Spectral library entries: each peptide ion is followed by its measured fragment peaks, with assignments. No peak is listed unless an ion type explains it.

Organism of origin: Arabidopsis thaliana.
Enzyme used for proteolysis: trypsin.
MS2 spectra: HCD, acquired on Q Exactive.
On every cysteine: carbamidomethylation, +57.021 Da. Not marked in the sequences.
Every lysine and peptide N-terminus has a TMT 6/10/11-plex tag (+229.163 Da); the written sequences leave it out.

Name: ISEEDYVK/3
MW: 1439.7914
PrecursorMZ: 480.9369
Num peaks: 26
136.076 708 Imm-Y
199.071 13 internal SE-H2O
217.080 10 internal SE
227.066 20 internal ED-H2O
230.170 183 intact tag
238.175 13 y2^2+
245.076 18 internal ED
315.259 55 a1
343.253 111 b1
359.248 16 y1-NH3
376.275 999 y1
412.274 27 b2-H2O
430.285 101 b2
475.343 549 y2
531.335 61 a3
541.314 19 b3-H2O
559.328 265 b3
638.407 84 y3
660.376 51 a4
670.360 17 b4-H2O
688.371 154 b4
753.434 32 y4
785.388 62 b5-H2O
803.398 956 b5
938.469 54 a6
966.459 102 b6
How sure: near certain

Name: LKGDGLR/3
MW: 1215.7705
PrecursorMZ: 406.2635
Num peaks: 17
143.118 61 internal GL-CO
158.093 228 y1-NH3
171.113 37 internal GL
175.119 738 y1
230.170 514 intact tag
271.177 32 y2-NH3
315.259 82 a1
328.197 43 y3-NH3
343.254 106 b1
345.224 999 y3
350.760 42 b2^2+
379.271 39 b3^2+
436.784 816 b4^2+
437.774 167 y6^2+
465.295 657 b5^2+
517.273 97 y5
587.333 31 internal KGDG
How sure: near certain

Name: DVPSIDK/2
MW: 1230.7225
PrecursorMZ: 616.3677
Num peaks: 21
185.091 16 internal PS
230.170 408 intact tag
345.196 768 b1
376.275 514 y1
394.739 21 y5^2+
413.202 32 internal PSID
416.270 364 a2
444.265 585 b2
491.304 130 y2
541.316 35 b3
604.385 69 y3
607.365 71 prec-H2O^2+
628.347 75 b4
691.418 105 y4
713.443 46 a5
723.424 29 b5-H2O
741.433 79 b5
770.456 40 y5-H2O
788.471 999 y5
856.461 280 b6
887.541 228 y6
How sure: near certain

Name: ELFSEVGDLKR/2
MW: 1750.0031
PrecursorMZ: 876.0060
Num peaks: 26
175.119 516 y1
230.170 651 intact tag
331.216 187 a1
359.212 476 b1
444.301 99 a2
472.295 293 b2
591.368 59 a3
619.366 242 b3
628.433 99 y3-NH3
645.461 711 y3
696.908 95 y10^2+
706.399 96 b4
760.497 46 y4
788.942 120 b10^2+
800.482 46 y5-NH3
835.441 287 b5
867.003 329 prec-H2O^2+
867.499 999 prec-NH3^2+
916.580 190 y6
934.505 151 b6
1045.618 76 y7
1106.554 488 b8
1132.638 221 y8
1262.696 77 y9-NH3
1279.719 272 y9
1392.807 299 y10
How sure: near certain

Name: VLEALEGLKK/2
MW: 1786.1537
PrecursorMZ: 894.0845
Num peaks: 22
230.170 999 intact tag
301.243 256 a1
329.239 434 b1
376.276 291 y1
442.322 193 b2
543.370 481 a3
571.365 404 b3
573.388 77 y6^2+
642.403 319 b4
706.448 128 b9^2+
729.968 120 y9^2+
755.485 175 b5
884.536 296 b6
885.075 127 prec-H2O^2+
885.582 182 prec-H2O^2+ 13C
903.636 401 y4
1032.687 283 y5
1145.769 195 y6
1216.801 248 y7
1345.842 199 y8
1411.891 96 b9
1458.936 274 y9
How sure: near certain